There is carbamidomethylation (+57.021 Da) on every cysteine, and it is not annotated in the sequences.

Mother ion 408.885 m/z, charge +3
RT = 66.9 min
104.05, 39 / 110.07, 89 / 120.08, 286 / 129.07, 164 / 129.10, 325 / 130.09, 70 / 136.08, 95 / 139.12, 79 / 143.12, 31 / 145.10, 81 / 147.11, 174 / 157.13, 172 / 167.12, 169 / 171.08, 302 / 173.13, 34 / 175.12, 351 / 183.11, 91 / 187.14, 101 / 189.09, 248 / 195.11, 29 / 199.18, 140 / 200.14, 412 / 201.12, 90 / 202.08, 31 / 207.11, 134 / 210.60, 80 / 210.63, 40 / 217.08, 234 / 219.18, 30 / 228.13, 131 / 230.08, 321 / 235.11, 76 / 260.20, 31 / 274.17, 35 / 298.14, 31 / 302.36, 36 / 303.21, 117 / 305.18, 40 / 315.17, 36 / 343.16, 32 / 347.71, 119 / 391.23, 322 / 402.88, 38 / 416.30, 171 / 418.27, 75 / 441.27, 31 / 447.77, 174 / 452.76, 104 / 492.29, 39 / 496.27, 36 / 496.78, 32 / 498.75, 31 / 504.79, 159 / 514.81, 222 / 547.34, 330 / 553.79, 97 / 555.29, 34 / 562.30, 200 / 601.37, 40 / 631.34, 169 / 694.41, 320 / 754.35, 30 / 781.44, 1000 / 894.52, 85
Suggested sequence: TDNISFMLKR, confident, 99%
Mods: none | Calculated monoisotopic mass: 1223.6332 Da | Explained intensity: 65% | Bonds covered: 9 of 9 | Precursor neutral mass: 1223.633 Da | Stretches of unproven order: none
Ions assigned: 104.05: imm(M), 120.08: imm(F), 173.13: internal IS-CO, 175.12: y1, 183.11: internal IS-H2O, 189.09: a2, 200.14: y3-NH3++, 201.12: internal IS, 202.08: internal DN-CO, 207.11: internal SF-CO, 217.08: b2, 228.13: internal NI, 230.08: internal DN, 235.11: internal SF, 274.17: y4++, 303.21: y2, 315.17: internal NIS, 343.16: internal DNI, 347.71: y5++, 391.23: y6++, 402.88: prec-H2O+++, 416.30: y3, 447.77: y7++, 496.27: y8-NH3++, 504.79: y8++, 547.34: y4, 553.79: y9-NH3++, 562.30: y9++, 694.41: y5, 781.44: y6, 894.52: y7

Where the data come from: Species sampled: Homo sapiens. Recorded for this sample: material: cultured breast cancer cells. The sample was digested using trypsin. The technique used to fragment the peptides was HCD.